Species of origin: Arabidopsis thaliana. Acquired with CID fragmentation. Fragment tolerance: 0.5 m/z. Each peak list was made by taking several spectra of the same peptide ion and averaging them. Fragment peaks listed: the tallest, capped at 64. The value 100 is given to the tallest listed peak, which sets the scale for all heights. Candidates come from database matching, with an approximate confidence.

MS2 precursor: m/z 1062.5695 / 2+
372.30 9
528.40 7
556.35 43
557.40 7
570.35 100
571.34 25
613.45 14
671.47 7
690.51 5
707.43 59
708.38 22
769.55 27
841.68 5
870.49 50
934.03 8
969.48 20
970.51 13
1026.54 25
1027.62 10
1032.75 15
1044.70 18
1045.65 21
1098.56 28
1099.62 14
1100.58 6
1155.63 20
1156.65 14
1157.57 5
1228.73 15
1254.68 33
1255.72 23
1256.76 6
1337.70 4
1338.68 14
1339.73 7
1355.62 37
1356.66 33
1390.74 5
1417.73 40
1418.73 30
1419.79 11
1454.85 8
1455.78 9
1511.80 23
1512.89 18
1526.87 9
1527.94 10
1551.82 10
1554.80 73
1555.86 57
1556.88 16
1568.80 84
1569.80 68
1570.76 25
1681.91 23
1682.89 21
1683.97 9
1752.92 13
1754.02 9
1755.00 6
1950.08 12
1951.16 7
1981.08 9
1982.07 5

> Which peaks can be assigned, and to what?
570.35,y5
707.43,y6 +H
870.49,y7 +Y
969.48,y8 +V
1098.56,y9 +E
1355.62,y11 +QE
1454.85,y12 +V
1511.80,y13 +G
1568.80,y14 +G
1681.91,y15 +I
841.68,y15++
1752.92,y16 +A
372.30,b2 +(+144.10)-NI
556.35,b4 +AI
613.45,b5 +G
769.55,b7 +GV
1026.54,b9 +QE
1155.63,b10 +E
1254.68,b11 +V
1417.73,b12 +Y
1554.80,b13 +H
1950.08,b17
690.51,y6-NH3
1337.70,y11-H2O
1338.68,y11-NH3
1551.82,y14-NH3
528.40,a4
1526.87,a13
557.40,b4 13C
571.34,y5 13C
708.38,y6 13C
970.51,y8 13C
1027.62,b9 13C
1099.62,y9 13C
1156.65,b10 13C
1255.72,b11 13C
1339.73,y11-NH3 13C
1356.66,y11 13C
1418.73,b12 13C
1455.78,y12 13C
1512.89,y13 13C
1555.86,b13 13C
1569.80,y14 13C
1682.89,y15 13C
1754.02,y16 13C
1951.16,b17 13C

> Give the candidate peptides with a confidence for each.
(+144.10)-NIAIGGVQEEVYHPNALR
ID confidence: confident